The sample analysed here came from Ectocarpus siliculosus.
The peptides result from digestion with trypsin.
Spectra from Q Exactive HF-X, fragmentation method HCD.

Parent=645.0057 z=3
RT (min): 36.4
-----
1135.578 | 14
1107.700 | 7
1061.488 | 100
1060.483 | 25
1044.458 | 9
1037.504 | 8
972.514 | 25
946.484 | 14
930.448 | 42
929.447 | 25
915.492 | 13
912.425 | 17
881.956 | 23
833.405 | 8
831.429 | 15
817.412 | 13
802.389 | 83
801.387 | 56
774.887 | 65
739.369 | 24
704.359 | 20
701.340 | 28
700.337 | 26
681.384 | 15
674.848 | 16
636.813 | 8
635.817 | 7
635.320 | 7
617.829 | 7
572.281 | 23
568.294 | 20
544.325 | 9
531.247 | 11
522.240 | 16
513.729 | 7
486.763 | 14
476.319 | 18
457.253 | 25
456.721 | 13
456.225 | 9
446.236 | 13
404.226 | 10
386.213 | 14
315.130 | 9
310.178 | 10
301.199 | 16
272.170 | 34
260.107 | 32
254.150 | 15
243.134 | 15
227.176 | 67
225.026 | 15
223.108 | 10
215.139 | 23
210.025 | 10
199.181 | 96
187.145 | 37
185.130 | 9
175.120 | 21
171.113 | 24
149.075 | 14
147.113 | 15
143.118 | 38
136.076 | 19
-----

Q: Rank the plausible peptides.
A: AVTIAENVYGPHHAQVAR
How sure: 99%

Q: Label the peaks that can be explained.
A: 175.120: y1; 544.325: y5; 681.384: y6; 915.492: y8; 972.514: y9; 486.763: y9^2+; 1135.578: y10; 568.294: y10^2+; 617.829: y11^2+; 674.848: y12^2+; 739.369: y13^2+; 774.887: y14^2+; 831.429: y15^2+; 881.956: y16^2+; 171.113: b2; 254.150: b3-18; 143.118: a2; 315.130: int AEN; 136.076: Y immonium
Another precursor seems to contribute: LIMQTQDANPR, 2+, precursor 643.83. Ions: 227.176: b2; 272.170: y2; 386.213: y3; 457.253: y4; 572.281: y5; 700.337: y6; 801.387: y7; 929.447: y8; 1060.483: y9